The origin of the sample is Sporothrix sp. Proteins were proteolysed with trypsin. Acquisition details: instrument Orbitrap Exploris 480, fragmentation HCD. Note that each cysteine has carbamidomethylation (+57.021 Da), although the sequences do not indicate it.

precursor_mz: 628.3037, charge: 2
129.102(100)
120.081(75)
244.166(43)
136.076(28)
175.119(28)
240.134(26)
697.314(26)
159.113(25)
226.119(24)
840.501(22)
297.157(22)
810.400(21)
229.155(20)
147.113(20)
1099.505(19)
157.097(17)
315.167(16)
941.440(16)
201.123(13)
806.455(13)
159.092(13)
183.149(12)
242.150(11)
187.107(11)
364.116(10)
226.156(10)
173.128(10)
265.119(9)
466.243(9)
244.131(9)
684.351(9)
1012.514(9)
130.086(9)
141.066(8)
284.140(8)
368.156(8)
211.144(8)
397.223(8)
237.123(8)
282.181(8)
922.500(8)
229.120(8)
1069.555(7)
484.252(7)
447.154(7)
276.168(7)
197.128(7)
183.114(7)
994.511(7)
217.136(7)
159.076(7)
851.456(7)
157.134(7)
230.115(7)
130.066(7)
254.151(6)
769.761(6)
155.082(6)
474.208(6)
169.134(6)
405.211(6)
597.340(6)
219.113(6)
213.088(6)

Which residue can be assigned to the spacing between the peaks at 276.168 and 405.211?
They sit 129.043 apart, and that matches glutamate (E) (residue mass 129.043).

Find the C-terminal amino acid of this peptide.
That is arginine (R).

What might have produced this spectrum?
[Carbamyl]-ISAMIYEETR
Assignment confidence: strong

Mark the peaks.
129.10 → a1
136.08 → Y immonium
157.10 → b1
175.12 → y1
226.12 → b2-H2O
244.13 → b2
276.17 → y2
297.16 → b3-H2O
315.17 → b3
405.21 → y3
697.31 → y5
810.40 → y6
941.44 → y7
1099.51 → y9

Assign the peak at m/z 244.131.
That peak, m/z 244.131, is b2: the first 2 residues (IS), charge 1+.